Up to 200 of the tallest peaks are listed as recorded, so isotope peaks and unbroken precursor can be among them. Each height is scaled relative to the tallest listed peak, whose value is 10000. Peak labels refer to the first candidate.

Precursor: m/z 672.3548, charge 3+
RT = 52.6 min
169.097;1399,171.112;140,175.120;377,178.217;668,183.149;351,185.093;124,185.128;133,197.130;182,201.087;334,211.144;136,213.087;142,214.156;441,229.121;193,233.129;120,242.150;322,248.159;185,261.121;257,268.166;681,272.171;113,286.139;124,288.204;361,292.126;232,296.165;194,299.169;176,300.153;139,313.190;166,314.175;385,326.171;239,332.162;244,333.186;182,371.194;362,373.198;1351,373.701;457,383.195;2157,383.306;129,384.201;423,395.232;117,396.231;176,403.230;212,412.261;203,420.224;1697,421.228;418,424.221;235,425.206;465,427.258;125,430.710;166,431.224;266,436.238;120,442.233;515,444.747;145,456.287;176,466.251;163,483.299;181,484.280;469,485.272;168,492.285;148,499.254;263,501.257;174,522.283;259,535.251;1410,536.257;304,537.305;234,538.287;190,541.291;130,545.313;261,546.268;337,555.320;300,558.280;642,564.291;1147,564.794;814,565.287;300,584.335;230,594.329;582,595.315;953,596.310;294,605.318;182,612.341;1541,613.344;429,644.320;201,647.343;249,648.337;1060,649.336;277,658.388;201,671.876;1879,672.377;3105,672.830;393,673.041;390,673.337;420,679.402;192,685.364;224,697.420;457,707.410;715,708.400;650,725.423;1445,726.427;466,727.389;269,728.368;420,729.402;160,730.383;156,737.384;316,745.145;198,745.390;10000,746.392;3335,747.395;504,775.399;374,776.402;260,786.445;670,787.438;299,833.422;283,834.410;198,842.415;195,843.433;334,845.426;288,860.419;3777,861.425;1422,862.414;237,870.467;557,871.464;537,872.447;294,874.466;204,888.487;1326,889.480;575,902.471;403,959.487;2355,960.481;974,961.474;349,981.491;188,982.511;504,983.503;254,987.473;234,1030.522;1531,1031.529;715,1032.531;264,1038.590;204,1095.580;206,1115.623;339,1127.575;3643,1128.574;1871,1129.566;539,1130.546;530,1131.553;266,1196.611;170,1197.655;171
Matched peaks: internal PA at 169.097; internal LG at 171.112; y1 at 175.120; internal PL-CO at 183.149; internal DP-CO at 185.093; internal IA at 185.128; internal AE at 201.087; internal PL at 211.144; internal DP at 213.087; a2 at 214.156; internal LD at 229.121; b2 at 242.150; internal PAV at 268.166; b3-NH3 at 296.165; b3 at 313.190; internal IAE at 314.175; internal DPL at 326.171; internal YPA at 332.162; y3 at 333.186; internal AELG at 371.194; y7++ at 373.198; y7++ 13C at 373.701; internal PAVD at 383.195; internal PAVD 13C at 384.201; y4 at 420.224; y4 13C at 421.228; b4-H2O at 424.221; b4-NH3 at 425.206; internal IAEL at 427.258; y8++ at 430.710; b4 at 442.233; y5 at 535.251; y5 13C at 536.257; b5-H2O at 537.305; b5-NH3 at 538.287; b5 at 555.320; y11++ at 564.291; y11++ 13C at 564.794; b6-H2O at 594.329; b6-NH3 at 595.315; b6 at 612.341; b6 13C at 613.344; y6 at 648.337; y6 13C at 649.336; b7-H2O at 707.410; b7-NH3 at 708.400; b7 at 725.423; b7 13C at 726.427; y7-NH3 at 728.368; y7 at 745.390; y7 13C at 746.392; y7 13C2 at 747.395; y8-H2O at 842.415; y16-NH3++ at 843.433; y8 at 860.419; y8 13C at 861.425; b8-H2O at 870.467; b8-H2O 13C at 871.464; b8 at 888.487; y9 at 959.487; y10 at 1030.522; y10 13C at 1031.529; y10 13C2 at 1032.531; y11 at 1127.575; y11 13C at 1128.574
Candidate: QIAELGIYPAVDPLDSASR
ID confidence: 0.99
Formula: C89H143N23O30
Monoisotopic mass: 2014.0371 Da
Error: +2.7 ppm
Intensity explained: 70%
Protein: Uncharacterized protein (I4F81_006437, A0ACC3C0N1)
Protein positions: 421-439

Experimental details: Material from Pyropia haitanensis was analysed. Proteolytic enzyme: trypsin. Precursors were fragmented using HCD; instrument: Orbitrap Fusion Lumos.